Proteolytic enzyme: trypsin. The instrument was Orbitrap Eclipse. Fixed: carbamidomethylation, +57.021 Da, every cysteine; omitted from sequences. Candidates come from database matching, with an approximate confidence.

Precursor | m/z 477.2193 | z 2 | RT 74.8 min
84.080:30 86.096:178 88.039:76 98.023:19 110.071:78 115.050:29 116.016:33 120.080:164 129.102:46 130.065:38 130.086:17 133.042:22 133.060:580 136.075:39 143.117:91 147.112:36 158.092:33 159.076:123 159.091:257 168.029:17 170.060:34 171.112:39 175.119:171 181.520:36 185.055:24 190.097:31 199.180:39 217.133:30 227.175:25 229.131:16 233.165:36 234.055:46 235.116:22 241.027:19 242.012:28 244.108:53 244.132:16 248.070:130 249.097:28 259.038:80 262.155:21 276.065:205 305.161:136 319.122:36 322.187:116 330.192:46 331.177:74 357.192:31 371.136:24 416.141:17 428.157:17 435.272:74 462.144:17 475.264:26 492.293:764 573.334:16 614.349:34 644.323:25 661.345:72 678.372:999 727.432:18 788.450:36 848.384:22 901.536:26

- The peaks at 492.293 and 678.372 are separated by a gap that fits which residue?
  A gap of 186.079 fits tryptophan (W), residue mass 186.079.

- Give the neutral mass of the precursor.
  The neutral mass is 952.424 Da, from (m/z − 1.00728) × 2.

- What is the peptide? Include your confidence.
  DCWGIFR 0.99

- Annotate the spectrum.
  678.372,y5+
492.293,y4+
159.091,Imm-W
276.065,b2+
86.096,Imm-L/I
175.119,y1+
120.080,Imm-F
305.161,y2-NH3+
248.070,a2+
322.187,y2+
143.117,internal-GI-CO
88.039,a1+
331.177,y5-NH3++
435.272,y3+
661.345,y5-NH3+
244.108,internal-WG
171.112,internal-GI
158.092,y1-NH3+
357.192,internal-WGI
475.264,y4-NH3+
133.042,Imm-C(cam)
462.144,b3+

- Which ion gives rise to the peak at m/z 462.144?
  The signal at m/z 462.144 corresponds to b3+, namely the first 3 residues (DCW), charge 1+.